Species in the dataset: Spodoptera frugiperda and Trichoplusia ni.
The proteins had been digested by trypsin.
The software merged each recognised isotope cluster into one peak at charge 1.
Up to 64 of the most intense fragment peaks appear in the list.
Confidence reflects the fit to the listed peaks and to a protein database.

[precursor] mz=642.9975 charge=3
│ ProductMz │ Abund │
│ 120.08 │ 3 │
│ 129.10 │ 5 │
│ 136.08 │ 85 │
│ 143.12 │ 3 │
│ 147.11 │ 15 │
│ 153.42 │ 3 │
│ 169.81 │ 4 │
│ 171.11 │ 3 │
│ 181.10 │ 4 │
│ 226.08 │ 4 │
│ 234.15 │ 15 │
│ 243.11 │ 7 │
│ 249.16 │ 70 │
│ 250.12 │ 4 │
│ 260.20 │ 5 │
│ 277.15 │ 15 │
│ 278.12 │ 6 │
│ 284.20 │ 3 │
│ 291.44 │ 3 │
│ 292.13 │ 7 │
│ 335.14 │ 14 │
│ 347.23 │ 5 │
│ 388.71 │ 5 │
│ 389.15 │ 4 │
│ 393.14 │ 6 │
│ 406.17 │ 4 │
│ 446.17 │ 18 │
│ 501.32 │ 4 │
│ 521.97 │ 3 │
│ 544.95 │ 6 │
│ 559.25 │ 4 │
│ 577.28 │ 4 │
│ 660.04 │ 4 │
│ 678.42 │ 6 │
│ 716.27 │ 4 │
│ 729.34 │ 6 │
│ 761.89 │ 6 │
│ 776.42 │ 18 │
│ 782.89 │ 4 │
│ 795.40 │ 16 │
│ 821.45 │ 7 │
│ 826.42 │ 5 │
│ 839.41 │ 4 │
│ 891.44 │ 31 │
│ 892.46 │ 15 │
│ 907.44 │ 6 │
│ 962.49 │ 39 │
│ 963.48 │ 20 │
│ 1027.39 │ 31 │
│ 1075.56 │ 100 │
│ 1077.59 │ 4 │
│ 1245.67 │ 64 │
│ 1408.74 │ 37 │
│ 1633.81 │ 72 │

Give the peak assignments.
[(129.10, "y1-H2O"), (136.08, "imm Y"), (143.12, "GI-CO internal"), (147.11, "y1"), (171.11, "GI internal"), (234.15, "y2"), (243.11, "QN internal"), (249.16, "a2"), (250.12, "NY-CO internal"), (277.15, "b2"), (278.12, "NY internal"), (284.20, "GIL internal"), (292.13, "YQ internal"), (335.14, "NYG internal"), (347.23, "y3"), (388.71, "y7++"), (577.28, "y5"), (761.89, "y14++"), (776.42, "y7"), (891.44, "y8"), (907.44, "y16++"), (962.49, "y9"), (1075.56, "y10"), (1245.67, "y12"), (1408.74, "y13"), (1633.81, "y15-NH3")]

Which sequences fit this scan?
LYQNYGILADAKDDISK [very strong, 99%]

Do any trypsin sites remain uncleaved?
1 found, after K12.

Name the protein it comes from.
SFRICE_029007 (SFRICE_029007, A0A2H1X5T0, Spodoptera frugiperda), residues 9 to 25 (other genes whose proteins hold it: 2).

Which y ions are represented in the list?
y1, y2, y3, y5, y7, y8, y9, y10, y12, y13, y14 and y16.

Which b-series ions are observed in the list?
b2.